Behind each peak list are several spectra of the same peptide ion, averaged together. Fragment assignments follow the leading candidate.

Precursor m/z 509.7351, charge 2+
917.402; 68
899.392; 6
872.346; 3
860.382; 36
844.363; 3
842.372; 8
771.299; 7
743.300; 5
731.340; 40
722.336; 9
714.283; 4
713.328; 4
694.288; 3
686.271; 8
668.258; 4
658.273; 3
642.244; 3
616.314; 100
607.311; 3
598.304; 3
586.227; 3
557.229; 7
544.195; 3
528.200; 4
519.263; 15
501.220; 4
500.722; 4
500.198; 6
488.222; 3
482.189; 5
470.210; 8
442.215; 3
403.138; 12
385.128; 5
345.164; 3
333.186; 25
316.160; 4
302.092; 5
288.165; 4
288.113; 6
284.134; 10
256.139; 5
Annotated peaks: y2 at 333.186 | y3 at 519.263 | y4 at 616.314 | y5 at 731.340 | y6 at 860.382 | y7 at 917.402 | b3 at 288.113 | b4 at 403.138 | b6 at 686.271 | b7 at 872.346 | y2-NH3 at 316.160 | y4-H2O at 598.304 | y5-H2O at 713.328 | y6-H2O at 842.372 | y7-H2O at 899.392 | b4-H2O at 385.128 | b6-H2O at 668.258 | a6 at 658.273 | precursor-H2O^2 at 500.722 | precursor-NH3^2 at 501.220 | int. PW-CO at 256.139 | int. PW at 284.134 | int. GED at 302.092 | int. PWW at 470.210 | int. EDPW at 528.200
Top hit: TGEDPWWK
Conf.: very strong
Competing matches: -
Modified residues: none
Formula: C48H63N11O14
Matched intensity: 84%
Backbone bonds with an ion: 7 of 7
Residues the ladder does not order: none

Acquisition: The origin of the sample is Zea mays. The data were collected using CID fragmentation.